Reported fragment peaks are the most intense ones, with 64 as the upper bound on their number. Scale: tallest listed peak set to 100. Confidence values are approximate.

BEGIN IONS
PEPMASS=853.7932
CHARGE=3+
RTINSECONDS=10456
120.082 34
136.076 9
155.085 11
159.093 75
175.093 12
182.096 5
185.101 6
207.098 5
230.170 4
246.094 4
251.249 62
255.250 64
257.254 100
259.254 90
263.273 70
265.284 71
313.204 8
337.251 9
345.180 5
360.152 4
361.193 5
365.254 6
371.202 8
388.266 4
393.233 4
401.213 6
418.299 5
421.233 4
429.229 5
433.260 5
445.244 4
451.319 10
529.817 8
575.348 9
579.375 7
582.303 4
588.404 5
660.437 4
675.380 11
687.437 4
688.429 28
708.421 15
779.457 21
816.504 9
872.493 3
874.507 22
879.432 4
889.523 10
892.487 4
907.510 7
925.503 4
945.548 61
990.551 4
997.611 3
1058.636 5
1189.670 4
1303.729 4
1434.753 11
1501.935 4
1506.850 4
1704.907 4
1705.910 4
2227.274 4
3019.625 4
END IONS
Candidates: {"(+304.21)-VNGIWALMNMAFQAEQK(+304.21)": 0.99}
Modified residues: a TMTpro tag on the N-terminus and a TMTpro tag on K17 | Error: -2.2 ppm | Share of listed intensity explained: 32% | Cleavages seen: 13 of 16 | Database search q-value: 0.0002 | Precursor neutral mass: 2558.358 Da | Stretches of unproven order: V1-G3, A11-F12
Peaks accounted for: 451.32 [y1 +K(+304.21)]; 579.38 [y2 +Q]; 708.42 [y3 +E]; 779.46 [y4 +A]; 907.51 [y5 +Q]; 575.35 [b3 +(+304.21)-VNG]; 688.43 [b4 +I]; 874.51 [b5 +W]; 945.55 [b6 +A]; 1058.64 [b7 +L]; 1189.67 [b8 +M]; 1303.73 [b9 +N]; 1434.75 [b10 +M]; 660.44 [a4]; 120.08 [Imm-F]; 159.09 [Imm-W]

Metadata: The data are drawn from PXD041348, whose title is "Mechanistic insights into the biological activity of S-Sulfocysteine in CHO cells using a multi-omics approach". Taxon: Cricetulus griseus. The protease here was trypsin. Note that the instrument was timsTOF Pro.